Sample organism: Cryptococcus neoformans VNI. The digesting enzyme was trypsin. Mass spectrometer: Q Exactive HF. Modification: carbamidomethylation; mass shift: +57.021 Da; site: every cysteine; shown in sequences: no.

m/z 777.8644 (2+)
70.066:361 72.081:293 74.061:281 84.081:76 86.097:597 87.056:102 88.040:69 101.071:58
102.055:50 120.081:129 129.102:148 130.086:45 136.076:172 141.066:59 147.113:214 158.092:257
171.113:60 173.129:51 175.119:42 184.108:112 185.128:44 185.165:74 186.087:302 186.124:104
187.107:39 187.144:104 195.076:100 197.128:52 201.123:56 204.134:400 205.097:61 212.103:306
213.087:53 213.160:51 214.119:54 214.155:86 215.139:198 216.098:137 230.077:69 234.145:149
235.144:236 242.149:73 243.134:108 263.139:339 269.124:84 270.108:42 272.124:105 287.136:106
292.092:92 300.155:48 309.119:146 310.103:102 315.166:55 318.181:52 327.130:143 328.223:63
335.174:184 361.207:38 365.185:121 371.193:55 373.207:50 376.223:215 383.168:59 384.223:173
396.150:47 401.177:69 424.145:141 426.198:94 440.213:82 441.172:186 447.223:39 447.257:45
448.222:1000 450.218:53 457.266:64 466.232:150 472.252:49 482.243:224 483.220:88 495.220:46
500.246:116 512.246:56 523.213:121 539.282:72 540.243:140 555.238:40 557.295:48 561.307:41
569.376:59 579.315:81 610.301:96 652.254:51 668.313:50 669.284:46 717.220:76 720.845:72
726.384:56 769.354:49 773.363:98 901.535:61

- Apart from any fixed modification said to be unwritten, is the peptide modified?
  None.

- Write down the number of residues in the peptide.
  The peptide is 13 residues long.

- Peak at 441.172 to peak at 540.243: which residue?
  A residue mass of 99.068, that of valine (V), matches the observed gap of 99.071.

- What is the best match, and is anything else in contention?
  NPDNVELYQFMGK
Confidence: almost certain

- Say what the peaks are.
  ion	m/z
Imm-L/I	86.097
y2	204.134
Imm-P	70.066
b2	212.103
Imm-V	72.081
y4	482.243
y1	147.113
b4	441.172
y3	335.174
Imm-Y	136.076
y1-H2O	129.102
b3-H2O	309.119
b3	327.130
b4-NH3	424.145
b5	540.243
Imm-F	120.081
b5-NH3	523.213
a2	184.108
y2-H2O	186.124
b3-NH3	310.103
a1	87.056
b2-NH3	195.076
y6	773.363
y5	610.301
int(PDNV)	426.198
Imm-K-NH3	84.081
y12++	720.845
Imm-D	88.040
Imm-Q	101.071
a5	512.246
b6-NH3	652.254
Imm-E	102.055
precursor-NH3++	769.354
b6	669.284
y1-NH3	130.086
int(PDNVE)	555.238
y2-NH3	187.107
Another precursor seems to contribute: NATNVEQAFLTMSK (2+, m/z 777.39): b2 186.087, y2 234.145, b3 287.136, y3 365.185, b4 401.177, y4 466.232, b5 500.246, y5 579.315, y6 726.384